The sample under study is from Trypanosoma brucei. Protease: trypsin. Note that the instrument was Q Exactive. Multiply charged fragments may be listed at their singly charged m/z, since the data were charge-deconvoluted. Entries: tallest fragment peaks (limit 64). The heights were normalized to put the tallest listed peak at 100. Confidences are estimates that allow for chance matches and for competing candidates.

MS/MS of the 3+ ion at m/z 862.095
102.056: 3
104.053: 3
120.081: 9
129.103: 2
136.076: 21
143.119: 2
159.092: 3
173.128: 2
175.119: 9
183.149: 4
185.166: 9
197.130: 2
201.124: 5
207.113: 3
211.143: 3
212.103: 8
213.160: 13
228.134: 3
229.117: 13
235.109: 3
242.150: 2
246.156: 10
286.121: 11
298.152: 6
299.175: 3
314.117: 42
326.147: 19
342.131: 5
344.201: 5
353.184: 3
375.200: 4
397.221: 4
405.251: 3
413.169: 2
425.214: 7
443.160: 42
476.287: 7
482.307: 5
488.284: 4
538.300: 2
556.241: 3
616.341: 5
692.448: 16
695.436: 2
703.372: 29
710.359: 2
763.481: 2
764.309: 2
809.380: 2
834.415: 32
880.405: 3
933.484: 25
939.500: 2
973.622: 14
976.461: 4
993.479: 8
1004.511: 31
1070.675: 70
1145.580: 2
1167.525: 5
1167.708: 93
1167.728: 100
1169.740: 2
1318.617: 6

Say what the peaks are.
y1 at 175.119 | y2 at 246.156 | y3 at 375.200 | y4 at 488.284 | y5 at 616.341 | y6 at 703.372 | y7 at 834.415 | y8 at 933.484 | y9 at 1004.511 | b2 at 213.160 | b3 at 344.201 | b7 at 809.380 | b8 at 880.405 | b9 at 993.479 | b12 at 1318.617 | b9-NH3 at 976.461 | a2 at 185.166 | int. PNN at 326.147 | int. PNNV at 425.214 | imm(E) at 102.056 | imm(M) at 104.053 | imm(Y) at 136.076

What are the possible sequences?
LVMMGNYALPNNVYAVMSQLEAR [99%]

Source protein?
Kynureninase (KYNU, Q38FV7), residues 114 to 136.

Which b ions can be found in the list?
b2, b3, b7, b8, b9 and b12.

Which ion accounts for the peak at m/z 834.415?
m/z 834.415 is labelled y7, which refers to the last 7 residues (MSQLEAR), charge 1+.